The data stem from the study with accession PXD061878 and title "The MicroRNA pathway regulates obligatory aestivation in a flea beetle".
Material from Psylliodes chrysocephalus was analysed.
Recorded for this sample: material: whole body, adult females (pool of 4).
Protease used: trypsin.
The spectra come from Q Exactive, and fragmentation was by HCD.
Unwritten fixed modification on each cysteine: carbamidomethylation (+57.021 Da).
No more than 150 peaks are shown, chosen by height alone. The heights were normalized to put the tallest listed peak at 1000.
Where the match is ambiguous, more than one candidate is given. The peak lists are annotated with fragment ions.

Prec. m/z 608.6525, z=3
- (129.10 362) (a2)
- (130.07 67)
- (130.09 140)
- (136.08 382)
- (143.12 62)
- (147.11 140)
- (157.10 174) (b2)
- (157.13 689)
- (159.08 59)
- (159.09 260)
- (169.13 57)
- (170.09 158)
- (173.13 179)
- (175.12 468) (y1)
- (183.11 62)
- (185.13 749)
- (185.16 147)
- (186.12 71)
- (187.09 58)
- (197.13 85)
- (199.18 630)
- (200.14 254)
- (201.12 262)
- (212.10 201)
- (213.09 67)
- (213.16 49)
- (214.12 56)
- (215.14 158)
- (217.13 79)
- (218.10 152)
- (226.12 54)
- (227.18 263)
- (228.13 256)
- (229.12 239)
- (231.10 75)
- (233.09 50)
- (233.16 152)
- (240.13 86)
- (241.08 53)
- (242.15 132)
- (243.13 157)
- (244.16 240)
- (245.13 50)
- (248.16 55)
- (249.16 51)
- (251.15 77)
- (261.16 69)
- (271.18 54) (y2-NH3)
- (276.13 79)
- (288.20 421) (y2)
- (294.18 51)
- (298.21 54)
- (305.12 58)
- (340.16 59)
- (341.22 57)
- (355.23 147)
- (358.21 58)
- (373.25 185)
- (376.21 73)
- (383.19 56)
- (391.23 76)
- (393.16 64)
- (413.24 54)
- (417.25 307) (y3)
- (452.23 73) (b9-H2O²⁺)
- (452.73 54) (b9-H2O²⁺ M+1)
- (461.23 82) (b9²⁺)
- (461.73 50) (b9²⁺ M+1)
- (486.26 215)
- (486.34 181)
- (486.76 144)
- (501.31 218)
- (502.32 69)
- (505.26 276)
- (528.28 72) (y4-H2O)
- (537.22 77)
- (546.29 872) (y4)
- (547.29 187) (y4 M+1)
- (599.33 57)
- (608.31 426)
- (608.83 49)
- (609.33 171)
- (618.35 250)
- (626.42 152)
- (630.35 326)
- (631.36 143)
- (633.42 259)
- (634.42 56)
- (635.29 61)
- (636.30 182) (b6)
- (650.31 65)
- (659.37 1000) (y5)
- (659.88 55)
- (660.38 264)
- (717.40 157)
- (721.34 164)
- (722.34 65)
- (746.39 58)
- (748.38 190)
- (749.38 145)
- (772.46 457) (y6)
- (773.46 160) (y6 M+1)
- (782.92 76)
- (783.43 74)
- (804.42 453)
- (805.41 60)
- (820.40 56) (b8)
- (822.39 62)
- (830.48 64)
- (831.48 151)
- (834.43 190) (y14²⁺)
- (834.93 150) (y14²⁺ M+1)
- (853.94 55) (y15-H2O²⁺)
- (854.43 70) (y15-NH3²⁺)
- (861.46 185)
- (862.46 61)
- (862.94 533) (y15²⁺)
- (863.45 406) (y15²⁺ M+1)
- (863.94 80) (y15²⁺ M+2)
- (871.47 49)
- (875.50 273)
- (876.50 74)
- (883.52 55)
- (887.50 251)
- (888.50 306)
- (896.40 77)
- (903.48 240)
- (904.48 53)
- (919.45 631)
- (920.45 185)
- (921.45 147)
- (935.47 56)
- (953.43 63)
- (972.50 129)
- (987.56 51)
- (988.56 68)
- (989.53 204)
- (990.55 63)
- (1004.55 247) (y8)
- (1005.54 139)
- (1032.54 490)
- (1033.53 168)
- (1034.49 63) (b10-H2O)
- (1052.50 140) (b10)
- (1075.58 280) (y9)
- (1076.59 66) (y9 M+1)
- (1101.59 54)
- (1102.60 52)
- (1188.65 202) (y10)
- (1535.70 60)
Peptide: VGPNMHLATMLLEEIR
Match confidence: 99%
Mods: none; Error: -4.2 ppm; Bond coverage: 12 of 15; Protein's organism: Psylliodes chrysocephalus; Precursor neutral mass: 1822.936 Da
Probable second peptide in the scan: ALLDWLEQTK (2+, m/z 608.83): y1 = 147.11; b2 = 185.13; y2 = 248.16; b3 = 298.21; b4 = 413.24; y4 = 505.26; y5 = 618.35; y6 = 804.42; y7 = 919.45; y8 = 1032.54